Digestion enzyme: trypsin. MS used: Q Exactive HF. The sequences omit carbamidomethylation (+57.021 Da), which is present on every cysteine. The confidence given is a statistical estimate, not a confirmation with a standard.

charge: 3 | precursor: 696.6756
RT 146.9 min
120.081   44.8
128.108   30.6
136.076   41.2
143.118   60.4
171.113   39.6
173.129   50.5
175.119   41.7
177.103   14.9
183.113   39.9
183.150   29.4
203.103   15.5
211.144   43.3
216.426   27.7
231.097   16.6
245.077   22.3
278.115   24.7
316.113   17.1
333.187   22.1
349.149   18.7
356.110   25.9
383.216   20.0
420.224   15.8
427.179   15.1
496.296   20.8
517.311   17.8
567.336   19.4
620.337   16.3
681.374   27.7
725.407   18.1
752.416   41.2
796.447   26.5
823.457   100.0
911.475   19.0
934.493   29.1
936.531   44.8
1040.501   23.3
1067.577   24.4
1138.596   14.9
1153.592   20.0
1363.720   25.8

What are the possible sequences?
VTEEDVYNAMIAANALAHR (prob. 0.99)

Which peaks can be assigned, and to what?
y1+ = 175.119 | y3+ = 383.216 | y4+ = 496.296 | y5+ = 567.336 | y6+ = 681.374 | y7+ = 752.416 | y8+ = 823.457 | y9+ = 936.531 | y10+ = 1067.577 | y11+ = 1138.596 | b2-H2O+ = 183.113 | a2+ = 173.129 | int TE-CO = 203.103 | int TE = 231.097 | int ED = 245.077 | int YN = 278.115 | int YNA = 349.149 | imm. Y = 136.076
Likely interfering peptide: AVADEAGIPLIEDAAHAIGTR (3+), giving b2+ = 171.113 | y3+ = 333.187 | y5+ = 517.311 | y7+ = 725.407 | y8+ = 796.447 | y9+ = 911.475 | y11+ = 1153.592